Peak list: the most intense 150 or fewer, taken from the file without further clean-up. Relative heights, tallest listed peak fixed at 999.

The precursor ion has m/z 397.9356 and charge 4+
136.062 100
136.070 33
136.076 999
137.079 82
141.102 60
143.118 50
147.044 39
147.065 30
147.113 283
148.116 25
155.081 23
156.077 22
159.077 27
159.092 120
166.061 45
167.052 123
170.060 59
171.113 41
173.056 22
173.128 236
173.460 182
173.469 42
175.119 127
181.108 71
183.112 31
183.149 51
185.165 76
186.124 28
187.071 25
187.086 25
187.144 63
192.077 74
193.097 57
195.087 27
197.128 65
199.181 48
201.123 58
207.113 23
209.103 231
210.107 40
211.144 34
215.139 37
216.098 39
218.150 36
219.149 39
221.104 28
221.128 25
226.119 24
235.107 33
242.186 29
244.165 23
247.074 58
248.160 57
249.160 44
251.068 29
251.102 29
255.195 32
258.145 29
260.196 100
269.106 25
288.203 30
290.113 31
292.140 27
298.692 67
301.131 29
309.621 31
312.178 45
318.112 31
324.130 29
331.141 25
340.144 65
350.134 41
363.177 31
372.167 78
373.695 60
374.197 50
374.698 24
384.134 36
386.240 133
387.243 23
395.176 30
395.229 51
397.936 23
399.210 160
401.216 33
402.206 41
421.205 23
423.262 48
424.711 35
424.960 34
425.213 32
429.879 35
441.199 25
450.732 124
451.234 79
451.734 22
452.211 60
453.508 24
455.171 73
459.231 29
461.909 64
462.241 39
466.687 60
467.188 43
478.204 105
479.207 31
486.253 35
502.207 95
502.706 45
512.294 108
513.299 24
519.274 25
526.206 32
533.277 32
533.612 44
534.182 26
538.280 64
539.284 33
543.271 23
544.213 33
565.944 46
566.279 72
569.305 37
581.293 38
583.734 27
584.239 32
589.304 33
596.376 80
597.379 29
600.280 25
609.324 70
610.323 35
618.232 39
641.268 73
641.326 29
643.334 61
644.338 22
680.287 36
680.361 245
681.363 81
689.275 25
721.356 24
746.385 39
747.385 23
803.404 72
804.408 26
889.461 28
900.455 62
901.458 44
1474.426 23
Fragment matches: y1 147.11; y2 260.20; y3 423.26; y5 609.32; y6 746.39; y6++ 373.70; y7 803.40; y7++ 402.21; y8 900.46; y8++ 450.73; y9++ 486.25; y12+++ 452.21; b2 235.11; b3 372.17; b5 618.23; b5++ 309.62; b6 689.28; b11++ 583.73; y2-H2O 242.19; y11-H2O++ 600.28; a2 207.11; precursor++++ 397.94; internal APG 226.12; internal PGH 292.14; internal MDA 318.11; internal HAD 324.13; internal AHM 340.14; internal ADY 350.13; internal APGH 363.18; internal HMD 384.13; internal AHMD 455.17; internal PGHAD 478.20; internal PGHADY 641.27; immonium Y 136.08; immonium Y iso1 137.08; y1 iso1 148.12; y6++ iso1 374.20; y6++ iso2 374.70; y8++ iso1 451.23; y8++ iso2 451.73; internal PGHAD iso1 479.21; b11++ iso1 584.24; y5 iso1 610.32; y6 iso1 747.39; y7 iso1 804.41; y8 iso1 901.46
ID: YAHMDAPGHADYIK [very strong]
Modified residues: none; Theoretical neutral mass: 1587.7140 Da; Mass error: -0.5 ppm; Intensity explained: 38%; Cleavages seen: 10 of 13; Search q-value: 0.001; Measured neutral mass: 1587.713 Da; Residues whose order the peaks leave open: Y1-A2, M4-D5, A10-D11

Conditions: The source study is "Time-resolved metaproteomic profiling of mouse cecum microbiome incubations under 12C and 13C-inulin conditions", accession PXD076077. The proteins were cleaved with trypsin. Tandem mass spectra were obtained on Orbitrap Fusion by means of HCD fragmentation.